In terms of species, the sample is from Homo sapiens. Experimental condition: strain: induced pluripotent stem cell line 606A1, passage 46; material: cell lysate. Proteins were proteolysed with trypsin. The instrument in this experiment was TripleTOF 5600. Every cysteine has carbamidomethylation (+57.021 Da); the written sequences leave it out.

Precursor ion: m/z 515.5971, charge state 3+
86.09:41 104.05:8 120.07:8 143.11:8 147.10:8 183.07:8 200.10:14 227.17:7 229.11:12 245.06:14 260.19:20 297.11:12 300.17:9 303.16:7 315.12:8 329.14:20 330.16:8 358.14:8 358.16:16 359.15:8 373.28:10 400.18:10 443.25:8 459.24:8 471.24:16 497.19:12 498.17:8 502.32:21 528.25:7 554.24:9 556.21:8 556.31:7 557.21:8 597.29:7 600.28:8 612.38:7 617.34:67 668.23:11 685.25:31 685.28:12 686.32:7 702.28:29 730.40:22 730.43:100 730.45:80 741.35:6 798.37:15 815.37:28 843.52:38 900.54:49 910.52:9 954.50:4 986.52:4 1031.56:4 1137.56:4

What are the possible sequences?
AQEANMGLLDEILK
Match probability: 99%
Could also be: none close

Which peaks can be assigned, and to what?
  104.05 imm M
  300.17 y5-H2O²⁺
  373.28 y3
  400.18 b4
  471.24 internal-LLDE
  497.19 b5-NH3
  502.32 y4
  617.34 y5
  685.25 b7-NH3
  702.28 b7
  730.43 y6
  815.37 b8
  843.52 y7
  900.54 y8
  1031.56 y9

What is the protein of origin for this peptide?
Alpha-aminoadipic semialdehyde synthase, mitochondrial (AASS, Q9UDR5), residues 115 to 128.

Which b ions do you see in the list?
b4, b7 and b8.

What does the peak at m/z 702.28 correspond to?
The identity of the m/z 702.28 peak is b7: the first 7 residues (AQEANMG), charge 1+.